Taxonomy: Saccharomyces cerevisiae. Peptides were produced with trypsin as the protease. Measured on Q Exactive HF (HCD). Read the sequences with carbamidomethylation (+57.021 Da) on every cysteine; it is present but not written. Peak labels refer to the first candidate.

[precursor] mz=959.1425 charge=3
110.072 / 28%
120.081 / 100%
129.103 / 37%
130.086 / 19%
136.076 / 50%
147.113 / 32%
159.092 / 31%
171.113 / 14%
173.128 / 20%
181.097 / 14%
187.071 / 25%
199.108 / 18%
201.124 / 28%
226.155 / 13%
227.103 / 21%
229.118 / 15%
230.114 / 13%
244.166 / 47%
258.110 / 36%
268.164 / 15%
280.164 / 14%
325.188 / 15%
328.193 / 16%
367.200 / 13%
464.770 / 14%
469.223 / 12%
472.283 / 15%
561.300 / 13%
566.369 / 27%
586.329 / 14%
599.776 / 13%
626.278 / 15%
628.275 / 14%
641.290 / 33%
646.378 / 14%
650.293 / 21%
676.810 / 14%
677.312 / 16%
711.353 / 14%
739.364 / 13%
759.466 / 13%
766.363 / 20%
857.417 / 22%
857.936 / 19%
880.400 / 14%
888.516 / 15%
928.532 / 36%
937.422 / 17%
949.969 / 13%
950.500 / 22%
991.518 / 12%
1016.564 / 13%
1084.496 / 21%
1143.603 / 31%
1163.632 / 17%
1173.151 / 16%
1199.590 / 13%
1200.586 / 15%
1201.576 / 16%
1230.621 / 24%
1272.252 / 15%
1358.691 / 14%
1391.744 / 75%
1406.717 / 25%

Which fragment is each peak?
147.11: y1 +K
646.38: y6
759.47: y7 +L
888.52: y8 +E
1016.56: y9 +Q
1163.63: y10 +F
1406.72: y12 +DQ
766.36: b6
880.40: b7 +N
937.42: b8 +G
469.22: b8^2
1084.50: b9 +F
599.78: b10^2 +N
650.29: b11^2 +T
129.10: y1-H2O
130.09: y1-NH3
201.12: y2-NH3
641.29: b11-H2O^2
676.81: b12-H2O^2
677.31: b12-NH3^2
110.07: immonium H
120.08: immonium F
136.08: immonium Y

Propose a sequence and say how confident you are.
HHQTYVNGFNTAVDQFQELSDLLAK (confidence 99%)

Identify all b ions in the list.
b6, b7, b8, b9, b10 and b11.

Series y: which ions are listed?
y1, y6, y7, y8, y9, y10 and y12.